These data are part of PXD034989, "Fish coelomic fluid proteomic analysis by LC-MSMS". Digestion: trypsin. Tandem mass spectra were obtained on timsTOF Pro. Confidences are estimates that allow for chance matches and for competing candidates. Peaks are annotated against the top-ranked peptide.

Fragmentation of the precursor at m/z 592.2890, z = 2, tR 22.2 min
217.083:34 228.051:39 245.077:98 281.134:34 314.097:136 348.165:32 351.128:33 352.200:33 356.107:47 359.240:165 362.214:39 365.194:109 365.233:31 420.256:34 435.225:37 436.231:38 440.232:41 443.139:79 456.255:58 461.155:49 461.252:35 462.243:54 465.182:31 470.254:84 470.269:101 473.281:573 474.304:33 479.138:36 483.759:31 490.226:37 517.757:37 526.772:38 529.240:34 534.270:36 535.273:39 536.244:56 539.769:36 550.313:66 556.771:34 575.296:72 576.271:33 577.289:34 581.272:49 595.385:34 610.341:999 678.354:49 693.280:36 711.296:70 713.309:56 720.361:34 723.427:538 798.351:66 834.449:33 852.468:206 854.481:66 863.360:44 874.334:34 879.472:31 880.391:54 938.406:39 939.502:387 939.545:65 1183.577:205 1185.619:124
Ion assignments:
359.240  y3
473.281  y4
610.341  y5
723.427  y6
362.214  y6^2
852.468  y7
939.502  y8
470.254  y8^2
245.077  b2
461.155  b4
711.296  b6
456.255  y4-NH3
834.449  y7-H2O
461.252  y8-H2O^2
314.097  b3-H2O
443.139  b4-H2O
693.280  b6-H2O
217.083  a2
1183.577  p
365.194  internal LHN
436.231  internal HNLA
ID: DESELHNLAR
P(correct): 99%
Close rivals: nothing close
Mass error: +0.4 ppm
Explained intensity: 67%
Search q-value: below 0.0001
Order not shown by the fragments: D1-E2, L8-R10